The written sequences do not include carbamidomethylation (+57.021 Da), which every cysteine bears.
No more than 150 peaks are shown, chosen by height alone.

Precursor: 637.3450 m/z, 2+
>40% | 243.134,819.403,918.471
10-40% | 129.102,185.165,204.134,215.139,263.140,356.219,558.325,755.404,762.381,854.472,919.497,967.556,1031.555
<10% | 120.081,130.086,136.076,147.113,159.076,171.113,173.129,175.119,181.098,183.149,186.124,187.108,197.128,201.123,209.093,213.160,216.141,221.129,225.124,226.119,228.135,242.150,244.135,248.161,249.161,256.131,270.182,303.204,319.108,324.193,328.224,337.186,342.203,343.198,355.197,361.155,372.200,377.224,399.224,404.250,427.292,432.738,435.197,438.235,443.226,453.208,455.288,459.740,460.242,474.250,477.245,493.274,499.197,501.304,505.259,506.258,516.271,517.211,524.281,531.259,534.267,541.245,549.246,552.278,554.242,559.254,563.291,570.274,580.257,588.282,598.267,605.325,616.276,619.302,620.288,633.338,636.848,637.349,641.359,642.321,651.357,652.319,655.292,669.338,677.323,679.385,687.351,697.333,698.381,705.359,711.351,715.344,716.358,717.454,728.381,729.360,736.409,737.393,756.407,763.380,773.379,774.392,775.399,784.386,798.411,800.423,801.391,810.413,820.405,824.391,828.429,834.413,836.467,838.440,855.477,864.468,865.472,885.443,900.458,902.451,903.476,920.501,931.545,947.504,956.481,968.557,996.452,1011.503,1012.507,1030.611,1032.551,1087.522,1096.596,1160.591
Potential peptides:
* LEIVGGM(+15.99)GPTVGK | 0.99
PTMs: oxidation on M7
Chemical formula: C55H96N14O18S
Calculated monoisotopic mass: 1272.6748 Da
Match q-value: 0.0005
Precursor neutral mass: 1272.675 Da
Order not shown by the fragments: none
Fragment annotation:
m/z 243.134: b2
m/z 819.403: y9
m/z 918.471: y10
m/z 215.139: a2
m/z 755.404: y9-CH4SO
m/z 356.219: b3
m/z 854.472: y10-CH4SO
m/z 1031.555: y11
m/z 185.165: int(IV-CO)
m/z 204.134: y2
m/z 558.325: y6
m/z 129.102: y1-H2O
m/z 967.556: y11-CH4SO
m/z 762.381: y8
m/z 820.405: y9 isotope
m/z 501.304: y5
m/z 213.160: int(IV)
m/z 698.381: y8-CH4SO
m/z 459.740: y10^2
m/z 303.204: y3
m/z 147.113: y1
m/z 637.349: prec^2
m/z 705.359: y7
m/z 244.135: b2 isotope
m/z 756.407: y9-CH4SO isotope
m/z 855.477: y10-CH4SO isotope
m/z 130.086: y1-NH3
m/z 801.391: y9-H2O
m/z 1032.551: y11 isotope
m/z 1160.591: y12
m/z 186.124: y2-H2O
m/z 201.123: int(TV)
m/z 900.458: y10-H2O
m/z 687.351: y7-H2O
m/z 427.292: a4
m/z 342.203: int(EIV)
m/z 173.129: int(TV-CO)
m/z 641.359: y7-CH4SO
m/z 361.155: int(VGGM(+15.99))
m/z 455.288: b4
m/z 270.182: int(IVG)
m/z 1096.596: y12-CH4SO
m/z 399.224: int(EIVG)
m/z 328.224: a3
m/z 968.557: y11-CH4SO isotope
m/z 763.380: y8 isotope
m/z 773.379: b8
m/z 187.108: y2-NH3
m/z 404.250: y4
m/z 225.124: b2-H2O
m/z 324.193: int(EIV-H2O)
m/z 355.197: int(GPTV)
m/z 319.108: int(GGM(+15.99)G)
m/z 216.141: a2 isotope
m/z 460.242: y10^2 isotope
m/z 256.131: int(GPT)

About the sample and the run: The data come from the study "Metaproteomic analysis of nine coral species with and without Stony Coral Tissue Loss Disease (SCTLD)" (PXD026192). Recorded for this sample: organism: Meandrina meandrites; material: coral nubbin (tissue with skeleton). Digestion of the proteins employed trypsin. Data acquired on Orbitrap Fusion Lumos.